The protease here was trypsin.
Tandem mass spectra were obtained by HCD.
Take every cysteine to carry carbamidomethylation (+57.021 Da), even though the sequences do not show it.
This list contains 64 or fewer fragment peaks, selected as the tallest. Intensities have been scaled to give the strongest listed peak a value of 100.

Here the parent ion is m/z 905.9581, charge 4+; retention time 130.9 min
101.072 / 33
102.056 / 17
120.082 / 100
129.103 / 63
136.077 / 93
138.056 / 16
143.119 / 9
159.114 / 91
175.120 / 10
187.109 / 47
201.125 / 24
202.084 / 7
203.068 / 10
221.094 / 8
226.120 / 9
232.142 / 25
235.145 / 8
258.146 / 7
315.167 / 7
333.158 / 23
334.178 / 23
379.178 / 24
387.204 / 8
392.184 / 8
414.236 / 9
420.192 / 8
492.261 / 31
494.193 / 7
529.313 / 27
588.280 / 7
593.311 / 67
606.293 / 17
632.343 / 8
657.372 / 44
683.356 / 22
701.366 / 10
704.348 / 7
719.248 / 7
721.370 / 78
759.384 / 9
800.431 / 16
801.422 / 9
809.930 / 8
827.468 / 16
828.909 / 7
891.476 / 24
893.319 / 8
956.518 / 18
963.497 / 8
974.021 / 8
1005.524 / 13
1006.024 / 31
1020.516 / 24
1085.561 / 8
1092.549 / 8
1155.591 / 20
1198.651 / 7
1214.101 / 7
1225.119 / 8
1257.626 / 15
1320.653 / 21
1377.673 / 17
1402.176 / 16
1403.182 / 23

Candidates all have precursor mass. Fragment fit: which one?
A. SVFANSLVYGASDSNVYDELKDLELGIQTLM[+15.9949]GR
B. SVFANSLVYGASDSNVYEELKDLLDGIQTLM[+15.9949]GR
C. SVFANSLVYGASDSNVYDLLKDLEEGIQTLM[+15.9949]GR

C.

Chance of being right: 99%
Fragment annotation: 175.120 y1 | 232.142 y2 | 379.178 y3 | 492.261 y4 | 593.311 y5 | 721.370 y6 | 891.476 y8 | 1020.516 y9 | 1377.673 y12 | 809.930 y14++ | 1005.524 y17++ | 1155.591 y20++ | 1320.653 y24++ | 1402.176 y25++ | 187.109 b2 | 334.178 b3 | 606.293 b6 | 529.313 y5-CH4SO | 657.372 y6-CH4SO | 704.348 y6-NH3 | 956.518 y9-CH4SO | 1085.561 y10-CH4SO | 1198.651 y11-CH4SO | 387.204 b4-H2O | 588.280 b6-H2O | 701.366 b7-H2O | 800.431 b8-H2O | 801.422 b8-NH3 | 963.497 b9-H2O | 1092.549 b11-NH3 | 159.114 a2 | 201.125 internal SL | 202.084 internal NS | 203.068 internal SD | 221.094 internal YG | 315.167 internal NSL | 333.158 internal FAN | 392.184 internal YDL | 414.236 internal NSLV | 420.192 internal FANS | 101.072 Q immonium | 102.056 E immonium | 120.082 F immonium | 136.077 Y immonium | 1006.024 y17++ isotope